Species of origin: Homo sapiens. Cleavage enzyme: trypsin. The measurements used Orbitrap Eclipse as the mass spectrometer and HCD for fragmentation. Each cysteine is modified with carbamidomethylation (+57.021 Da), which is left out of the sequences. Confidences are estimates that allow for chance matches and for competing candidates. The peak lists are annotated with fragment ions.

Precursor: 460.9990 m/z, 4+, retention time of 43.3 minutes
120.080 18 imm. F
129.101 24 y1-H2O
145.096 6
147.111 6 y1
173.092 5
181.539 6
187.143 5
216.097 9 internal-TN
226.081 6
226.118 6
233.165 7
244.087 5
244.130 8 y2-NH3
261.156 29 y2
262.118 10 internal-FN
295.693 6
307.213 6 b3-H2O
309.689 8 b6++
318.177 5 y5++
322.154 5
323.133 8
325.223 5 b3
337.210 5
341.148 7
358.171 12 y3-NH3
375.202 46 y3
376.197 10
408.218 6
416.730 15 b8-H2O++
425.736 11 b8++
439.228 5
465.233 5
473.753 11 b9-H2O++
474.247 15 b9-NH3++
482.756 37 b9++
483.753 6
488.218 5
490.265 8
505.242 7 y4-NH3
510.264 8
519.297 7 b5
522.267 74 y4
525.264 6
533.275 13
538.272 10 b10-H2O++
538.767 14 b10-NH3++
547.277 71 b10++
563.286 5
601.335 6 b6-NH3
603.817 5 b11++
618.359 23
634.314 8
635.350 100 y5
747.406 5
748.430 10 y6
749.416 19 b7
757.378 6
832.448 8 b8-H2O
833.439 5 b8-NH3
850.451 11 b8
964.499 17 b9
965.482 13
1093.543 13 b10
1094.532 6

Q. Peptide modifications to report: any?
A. None.

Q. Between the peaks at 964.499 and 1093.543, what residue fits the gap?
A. Taking the difference yields 129.044, in agreement with glutamate (E), residue mass 129.043.

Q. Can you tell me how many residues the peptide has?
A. Residues: 16.

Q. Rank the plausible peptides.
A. KPVHGVMTNEIIFNNK
Probability correct: 0.99

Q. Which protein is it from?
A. Mucin-5AC (MUC5AC, P98088), residues 4993 to 5008.

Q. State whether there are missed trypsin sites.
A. Zero missed sites.

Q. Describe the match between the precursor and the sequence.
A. The theoretical value, m/z 460.9989, yields a relative error of +0.2 ppm.